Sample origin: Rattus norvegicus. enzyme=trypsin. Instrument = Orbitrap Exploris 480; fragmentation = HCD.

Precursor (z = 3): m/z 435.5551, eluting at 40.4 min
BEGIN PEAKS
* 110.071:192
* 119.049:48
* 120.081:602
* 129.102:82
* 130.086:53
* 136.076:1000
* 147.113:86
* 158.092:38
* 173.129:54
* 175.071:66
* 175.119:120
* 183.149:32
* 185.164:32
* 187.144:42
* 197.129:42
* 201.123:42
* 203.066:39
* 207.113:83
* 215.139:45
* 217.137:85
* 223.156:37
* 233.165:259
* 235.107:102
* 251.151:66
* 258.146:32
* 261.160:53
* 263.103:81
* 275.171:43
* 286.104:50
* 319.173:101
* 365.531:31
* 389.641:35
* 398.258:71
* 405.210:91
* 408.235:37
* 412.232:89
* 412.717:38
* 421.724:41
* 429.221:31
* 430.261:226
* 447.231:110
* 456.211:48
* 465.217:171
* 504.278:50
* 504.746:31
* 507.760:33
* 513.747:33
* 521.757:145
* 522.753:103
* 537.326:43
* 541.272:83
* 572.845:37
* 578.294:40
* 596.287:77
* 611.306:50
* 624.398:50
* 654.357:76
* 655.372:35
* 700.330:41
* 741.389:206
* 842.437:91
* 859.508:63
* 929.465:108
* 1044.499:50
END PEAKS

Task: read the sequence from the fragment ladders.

Given a precursor m/z of 435.5551 and a charge of 3+, the neutral mass equals 1303.643 Da.

y-ion series, C-terminus onward, starting at 19.018 (water plus a proton):
y1 147.113: +128.095 = K
y2 275.171: +128.058 = Q
y3 412.232: +137.061 = H
y4 541.272: +129.040 = E
y5 654.357: +113.085 = L/I
y6 741.389: +87.032 = S
y7 842.437: +101.048 = T
y8 929.465: +87.028 = S
y9 1044.499: +115.034 = D
MH+ - last y ion: 260.15 = possibly F + L/I

That gives [260.15 Da]DSTSLEHQK; these steps do not settle the rest. Mass does not tell L from I, so L stands for either.

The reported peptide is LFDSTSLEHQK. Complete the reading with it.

260.15 = LF (calculated 260.152)
Peptide mass: 1303.641 Da (calculated).

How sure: firm, 99%
Peak identities: 120.081 is imm(F) | 233.165 is a2 | 741.389 is y6 | 110.071 is imm(H) | 929.465 is y8 | 522.753 is y9 2+ | 319.173 is y5-NH3 2+ | 842.437 is y7 | 412.232 is y3 | 147.113 is y1 | 541.272 is y4 | 129.102 is y1-H2O | 596.287 is y10 2+ | 654.357 is y5 | 261.160 is b2 | 130.086 is y1-NH3 | 1044.499 is y9 | 275.171 is y2 | 421.724 is y7 2+ | 412.717 is y7-H2O 2+ | 513.747 is y9-H2O 2+ | 258.146 is y2-NH3